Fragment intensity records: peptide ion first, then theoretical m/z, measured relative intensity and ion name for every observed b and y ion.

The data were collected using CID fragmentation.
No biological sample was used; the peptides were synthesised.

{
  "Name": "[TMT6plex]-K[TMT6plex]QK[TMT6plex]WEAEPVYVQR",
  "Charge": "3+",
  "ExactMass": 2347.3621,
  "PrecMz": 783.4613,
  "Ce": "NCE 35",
  "peaks": [[402.246,0.02,"y3"],[536.876,0.14,"b3²⁺"],[545.780,0.05,"y9²⁺"],[565.309,0.07,"y4"],[587.428,0.09,"b1"],[629.916,0.14,"b4²⁺"],[638.820,0.07,"y10²⁺"],[664.378,0.05,"y5"],[694.437,0.70,"b5²⁺"],[715.487,0.14,"b2"],[729.955,0.28,"b6²⁺"],[761.430,1.00,"y6"],[794.477,0.47,"b7²⁺"],[817.449,0.12,"y11²⁺"],[843.003,0.12,"b8²⁺"],[881.478,0.07,"y12²⁺"],[890.473,0.09,"y7"],[892.537,0.35,"b9²⁺"],[961.510,0.26,"y8"],[974.069,0.40,"b10²⁺"],[1023.603,0.12,"b11²⁺"],[1072.745,0.02,"b3"],[1087.632,0.40,"b12²⁺"],[1090.553,0.09,"y9"],[1276.632,0.09,"y10"],[1587.946,0.02,"b7"]]
}

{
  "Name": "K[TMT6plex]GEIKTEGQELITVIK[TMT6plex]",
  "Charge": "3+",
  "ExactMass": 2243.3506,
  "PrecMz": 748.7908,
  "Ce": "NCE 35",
  "peaks": [[329.210,0.02,"b4²⁺"],[376.276,0.33,"y1"],[401.784,0.02,"y5²⁺"],[443.782,0.07,"b6²⁺"],[458.326,0.01,"y6²⁺"],[489.360,0.31,"y2"],[508.303,0.10,"b7²⁺"],[522.847,0.04,"y7²⁺"],[536.814,0.06,"b8²⁺"],[544.329,0.03,"b3"],[586.876,0.07,"y8²⁺"],[588.428,0.12,"y3"],[600.843,0.19,"b9²⁺"],[615.387,0.03,"y9²⁺"],[657.413,0.09,"b4"],[665.364,0.52,"b10²⁺"],[679.908,0.03,"y10²⁺"],[689.476,0.36,"y4"],[721.906,0.39,"b11²⁺"],[730.432,0.16,"y11²⁺"],[778.448,0.39,"b12²⁺"],[785.508,0.05,"b5"],[802.560,0.15,"y5"],[828.972,0.27,"b13²⁺"],[851.022,0.05,"y13²⁺"],[878.506,0.20,"b14²⁺"],[886.556,0.03,"b6"],[915.644,0.15,"y6"],[935.048,0.22,"b15²⁺"],[944.054,0.06,"y15²⁺"],[1015.599,0.03,"b7"],[1044.687,1.00,"y7"],[1072.620,0.02,"b8"],[1172.745,0.02,"y8"],[1200.679,0.01,"b9"],[1229.767,0.03,"y9"]]
}

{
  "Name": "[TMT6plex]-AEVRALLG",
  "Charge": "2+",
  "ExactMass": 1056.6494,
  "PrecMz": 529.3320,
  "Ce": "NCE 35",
  "peaks": [[189.123,0.03,"y2"],[301.207,0.03,"b1"],[343.213,0.08,"b4²⁺"],[379.232,0.12,"y7²⁺"],[430.250,0.26,"b2"],[435.274,1.00,"b6²⁺"],[491.816,0.16,"b7²⁺"],[628.414,0.20,"y6"],[685.419,0.01,"b4"],[756.457,0.21,"b5"],[757.457,0.05,"y7"],[869.541,0.01,"b6"]]
}

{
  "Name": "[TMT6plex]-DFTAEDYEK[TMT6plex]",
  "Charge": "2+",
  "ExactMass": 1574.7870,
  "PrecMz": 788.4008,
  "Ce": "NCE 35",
  "peaks": [[345.197,0.22,"b1"],[376.276,0.26,"y1"],[492.266,0.13,"b2"],[505.318,0.08,"y2"],[542.772,0.03,"y7²⁺"],[593.313,0.17,"b3"],[664.350,0.15,"b4"],[668.382,1.00,"y3"],[783.409,0.02,"y4"],[793.393,0.10,"b5"],[908.420,0.84,"b6"],[912.451,0.13,"y5"],[983.488,0.17,"y6"],[1071.483,0.07,"b7"],[1084.536,0.18,"y7"],[1200.526,0.18,"b8"],[1231.604,0.18,"y8"]]
}

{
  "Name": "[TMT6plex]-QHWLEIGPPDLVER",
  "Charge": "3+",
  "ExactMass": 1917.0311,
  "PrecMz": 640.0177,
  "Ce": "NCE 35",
  "peaks": [[341.187,0.23,"b3²⁺"],[358.229,0.02,"b1"],[364.701,0.02,"y6²⁺"],[397.729,0.42,"b4²⁺"],[403.230,0.01,"y3"],[413.227,0.54,"y7²⁺"],[441.738,0.04,"y8²⁺"],[462.250,0.65,"b5²⁺"],[495.288,0.21,"b2"],[498.280,0.02,"y9²⁺"],[516.314,0.05,"y4"],[518.792,0.41,"b6²⁺"],[547.303,1.00,"b7²⁺"],[595.830,0.03,"b8²⁺"],[619.343,0.58,"y11²⁺"],[631.341,0.02,"y5"],[644.356,0.01,"b9²⁺"],[681.367,0.07,"b3"],[701.869,0.05,"b10²⁺"],[712.383,0.03,"y12²⁺"],[728.394,0.11,"y6"],[758.411,0.02,"b11²⁺"],[794.451,0.09,"b4"],[807.946,0.01,"b12²⁺"],[825.446,0.56,"y7"],[872.467,0.04,"b13²⁺"],[882.468,0.59,"y8"],[923.494,0.07,"b5"],[995.552,0.13,"y9"],[1036.578,0.04,"b6"],[1093.599,0.12,"b7"],[1124.595,0.13,"y10"],[1237.679,0.02,"y11"]]
}

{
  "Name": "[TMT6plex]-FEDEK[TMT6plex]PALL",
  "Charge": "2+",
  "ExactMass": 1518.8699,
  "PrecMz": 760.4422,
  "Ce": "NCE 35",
  "peaks": [[377.239,0.06,"b1"],[413.276,0.05,"y4"],[506.281,0.13,"b2"],[507.805,0.02,"y7²⁺"],[554.308,0.51,"b5²⁺"],[572.327,0.09,"y8²⁺"],[602.834,0.09,"b6²⁺"],[621.308,0.79,"b3"],[638.353,0.45,"b7²⁺"],[694.895,1.00,"b8²⁺"],[750.351,0.13,"b4"],[770.534,0.14,"y5"],[899.576,0.53,"y6"],[1014.603,0.13,"y7"],[1107.609,0.09,"b5"],[1143.646,0.08,"y8"]]
}